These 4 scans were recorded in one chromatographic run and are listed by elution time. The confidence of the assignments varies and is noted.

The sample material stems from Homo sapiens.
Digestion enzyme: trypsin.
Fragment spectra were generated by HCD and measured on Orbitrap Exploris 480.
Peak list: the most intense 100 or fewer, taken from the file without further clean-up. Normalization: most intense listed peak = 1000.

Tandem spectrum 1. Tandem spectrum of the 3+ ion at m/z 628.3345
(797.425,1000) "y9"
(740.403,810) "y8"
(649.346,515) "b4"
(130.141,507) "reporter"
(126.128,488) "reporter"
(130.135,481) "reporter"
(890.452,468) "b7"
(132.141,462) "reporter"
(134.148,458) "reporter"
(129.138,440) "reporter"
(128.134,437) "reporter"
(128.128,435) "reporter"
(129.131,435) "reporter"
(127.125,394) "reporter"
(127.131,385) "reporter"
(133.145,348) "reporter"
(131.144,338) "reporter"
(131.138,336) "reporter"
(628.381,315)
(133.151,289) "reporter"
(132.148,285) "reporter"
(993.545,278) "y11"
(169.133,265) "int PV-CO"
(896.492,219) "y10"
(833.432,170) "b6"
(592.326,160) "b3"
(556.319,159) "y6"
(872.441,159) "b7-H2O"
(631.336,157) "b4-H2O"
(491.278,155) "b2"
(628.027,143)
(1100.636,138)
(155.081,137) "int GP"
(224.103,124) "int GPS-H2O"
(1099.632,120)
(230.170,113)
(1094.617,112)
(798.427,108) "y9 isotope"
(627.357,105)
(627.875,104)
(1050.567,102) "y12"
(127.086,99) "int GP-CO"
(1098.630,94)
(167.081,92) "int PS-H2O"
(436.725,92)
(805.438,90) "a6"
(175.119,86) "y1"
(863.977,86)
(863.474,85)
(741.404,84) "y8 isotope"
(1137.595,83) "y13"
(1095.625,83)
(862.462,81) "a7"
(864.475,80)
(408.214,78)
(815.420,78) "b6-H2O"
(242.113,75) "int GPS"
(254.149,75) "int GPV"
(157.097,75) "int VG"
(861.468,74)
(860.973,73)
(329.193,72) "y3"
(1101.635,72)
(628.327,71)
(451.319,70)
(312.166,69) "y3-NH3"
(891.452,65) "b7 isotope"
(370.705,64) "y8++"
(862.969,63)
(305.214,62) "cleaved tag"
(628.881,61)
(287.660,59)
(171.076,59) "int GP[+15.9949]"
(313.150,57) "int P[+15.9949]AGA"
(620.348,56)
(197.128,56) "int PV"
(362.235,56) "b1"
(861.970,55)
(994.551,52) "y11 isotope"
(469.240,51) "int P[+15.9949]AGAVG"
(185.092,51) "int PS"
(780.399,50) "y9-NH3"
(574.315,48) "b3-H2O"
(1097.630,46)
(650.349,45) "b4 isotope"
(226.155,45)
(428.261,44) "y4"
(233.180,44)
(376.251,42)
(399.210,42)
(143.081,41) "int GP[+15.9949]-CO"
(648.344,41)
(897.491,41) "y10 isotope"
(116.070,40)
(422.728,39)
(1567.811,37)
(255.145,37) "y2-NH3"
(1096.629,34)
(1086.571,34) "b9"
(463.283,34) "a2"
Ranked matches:
1. [+304.2071]-GETGPSGPVGP[+15.9949]AGAVGPR [more likely than not, 75%]
2. something unlisted [less likely, 25%]

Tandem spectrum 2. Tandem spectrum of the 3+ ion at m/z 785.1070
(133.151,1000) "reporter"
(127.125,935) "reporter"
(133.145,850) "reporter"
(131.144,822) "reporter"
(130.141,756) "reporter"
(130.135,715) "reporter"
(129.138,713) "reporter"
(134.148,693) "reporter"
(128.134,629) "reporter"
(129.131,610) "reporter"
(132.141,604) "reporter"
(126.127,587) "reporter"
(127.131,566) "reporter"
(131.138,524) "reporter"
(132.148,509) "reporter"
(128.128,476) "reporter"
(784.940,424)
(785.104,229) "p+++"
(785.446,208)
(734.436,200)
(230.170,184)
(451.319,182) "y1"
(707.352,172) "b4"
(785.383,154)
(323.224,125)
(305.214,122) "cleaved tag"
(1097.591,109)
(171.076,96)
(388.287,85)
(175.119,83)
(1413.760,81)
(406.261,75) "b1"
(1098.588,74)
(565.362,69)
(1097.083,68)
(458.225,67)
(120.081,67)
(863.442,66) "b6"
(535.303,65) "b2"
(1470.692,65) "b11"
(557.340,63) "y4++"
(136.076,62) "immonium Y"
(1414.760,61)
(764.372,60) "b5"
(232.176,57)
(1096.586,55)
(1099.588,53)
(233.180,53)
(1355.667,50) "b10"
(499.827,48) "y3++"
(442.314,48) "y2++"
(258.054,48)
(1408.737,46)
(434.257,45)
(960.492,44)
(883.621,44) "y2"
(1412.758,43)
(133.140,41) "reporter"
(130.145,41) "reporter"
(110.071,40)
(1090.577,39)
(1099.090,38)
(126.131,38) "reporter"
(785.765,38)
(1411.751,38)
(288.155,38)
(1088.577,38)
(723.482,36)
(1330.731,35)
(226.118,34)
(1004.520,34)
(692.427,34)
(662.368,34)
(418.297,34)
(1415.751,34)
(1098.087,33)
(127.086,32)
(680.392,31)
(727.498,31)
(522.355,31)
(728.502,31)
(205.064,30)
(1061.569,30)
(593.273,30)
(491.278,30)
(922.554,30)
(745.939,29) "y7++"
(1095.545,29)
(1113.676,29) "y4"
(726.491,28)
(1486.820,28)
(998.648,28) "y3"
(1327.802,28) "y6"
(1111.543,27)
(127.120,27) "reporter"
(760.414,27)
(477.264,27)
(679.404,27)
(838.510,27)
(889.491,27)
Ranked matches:
1. [+304.2071]-TEGDGVYTLN[+0.9840]DK[+304.2071]K[+304.2071] [almost certain, 99%]
Explained intensity: 77%

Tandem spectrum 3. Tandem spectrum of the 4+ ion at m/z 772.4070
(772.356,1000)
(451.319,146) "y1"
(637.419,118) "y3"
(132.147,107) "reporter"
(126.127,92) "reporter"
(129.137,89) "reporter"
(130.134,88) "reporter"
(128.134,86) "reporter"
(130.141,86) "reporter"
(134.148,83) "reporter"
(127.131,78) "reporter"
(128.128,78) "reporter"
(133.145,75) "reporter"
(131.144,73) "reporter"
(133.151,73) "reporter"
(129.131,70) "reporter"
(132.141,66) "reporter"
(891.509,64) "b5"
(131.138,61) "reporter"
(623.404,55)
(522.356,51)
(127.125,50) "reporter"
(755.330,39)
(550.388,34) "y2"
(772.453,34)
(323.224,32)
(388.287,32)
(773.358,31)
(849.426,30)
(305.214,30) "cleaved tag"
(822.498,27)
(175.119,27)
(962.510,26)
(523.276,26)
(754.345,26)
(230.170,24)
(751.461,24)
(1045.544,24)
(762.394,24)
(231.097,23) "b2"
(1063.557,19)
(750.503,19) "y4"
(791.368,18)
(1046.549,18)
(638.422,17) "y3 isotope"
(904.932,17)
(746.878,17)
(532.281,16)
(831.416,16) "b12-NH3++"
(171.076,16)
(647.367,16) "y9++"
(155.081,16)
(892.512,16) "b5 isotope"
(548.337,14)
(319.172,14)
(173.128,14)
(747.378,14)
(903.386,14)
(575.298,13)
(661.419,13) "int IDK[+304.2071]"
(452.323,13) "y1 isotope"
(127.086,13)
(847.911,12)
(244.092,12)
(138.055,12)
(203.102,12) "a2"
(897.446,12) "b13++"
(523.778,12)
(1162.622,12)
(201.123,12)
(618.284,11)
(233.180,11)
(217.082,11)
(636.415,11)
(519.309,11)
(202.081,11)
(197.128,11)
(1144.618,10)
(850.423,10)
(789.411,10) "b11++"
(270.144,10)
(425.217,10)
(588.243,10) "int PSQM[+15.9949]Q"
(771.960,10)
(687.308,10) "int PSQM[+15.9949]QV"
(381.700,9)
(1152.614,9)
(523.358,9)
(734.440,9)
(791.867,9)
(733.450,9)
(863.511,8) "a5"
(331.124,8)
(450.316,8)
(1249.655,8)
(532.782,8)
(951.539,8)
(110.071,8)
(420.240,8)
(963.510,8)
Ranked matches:
1. TEIDK[+304.2071]PSQM[+15.9949]QVTDVQDNSISVK[+304.2071] [more likely than not, 80%]
2. TEIDK[+304.2071]P[+15.9949]SQMQVTDVQDNSISVK[+304.2071] [less likely, 15%]
These differ only in where the modification sits.

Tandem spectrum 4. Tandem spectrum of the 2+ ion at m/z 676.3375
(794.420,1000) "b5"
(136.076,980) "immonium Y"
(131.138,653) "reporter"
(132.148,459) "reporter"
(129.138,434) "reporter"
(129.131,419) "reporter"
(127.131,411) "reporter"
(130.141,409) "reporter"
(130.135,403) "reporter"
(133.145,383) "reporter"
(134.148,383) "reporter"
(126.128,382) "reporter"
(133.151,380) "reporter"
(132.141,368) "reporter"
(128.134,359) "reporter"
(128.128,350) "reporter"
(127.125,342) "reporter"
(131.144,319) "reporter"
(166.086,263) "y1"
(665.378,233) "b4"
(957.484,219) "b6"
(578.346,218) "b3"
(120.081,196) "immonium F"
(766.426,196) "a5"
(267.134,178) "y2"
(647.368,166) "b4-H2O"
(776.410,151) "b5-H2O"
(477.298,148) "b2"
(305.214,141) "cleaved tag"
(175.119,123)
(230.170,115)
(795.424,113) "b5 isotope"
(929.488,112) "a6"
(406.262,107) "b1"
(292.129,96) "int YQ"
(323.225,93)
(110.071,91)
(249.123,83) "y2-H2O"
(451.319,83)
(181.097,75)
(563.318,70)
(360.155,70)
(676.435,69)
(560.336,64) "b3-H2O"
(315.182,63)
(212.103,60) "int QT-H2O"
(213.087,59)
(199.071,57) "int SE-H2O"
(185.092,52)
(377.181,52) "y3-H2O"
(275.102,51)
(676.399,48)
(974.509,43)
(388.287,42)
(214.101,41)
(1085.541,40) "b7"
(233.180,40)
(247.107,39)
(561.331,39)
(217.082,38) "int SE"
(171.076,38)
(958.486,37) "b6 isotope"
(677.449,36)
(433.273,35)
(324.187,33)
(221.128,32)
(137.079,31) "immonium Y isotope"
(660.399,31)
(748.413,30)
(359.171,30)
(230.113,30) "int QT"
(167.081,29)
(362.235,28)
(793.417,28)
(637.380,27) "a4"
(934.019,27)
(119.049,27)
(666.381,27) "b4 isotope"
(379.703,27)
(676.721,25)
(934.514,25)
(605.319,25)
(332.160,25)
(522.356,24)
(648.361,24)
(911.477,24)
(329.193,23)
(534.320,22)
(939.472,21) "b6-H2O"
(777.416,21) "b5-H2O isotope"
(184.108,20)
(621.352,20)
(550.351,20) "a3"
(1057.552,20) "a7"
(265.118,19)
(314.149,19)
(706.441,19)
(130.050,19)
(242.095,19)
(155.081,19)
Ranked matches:
1. [+304.2071]-TATSEYQTF [almost certain, 99%]
Explained intensity: 85%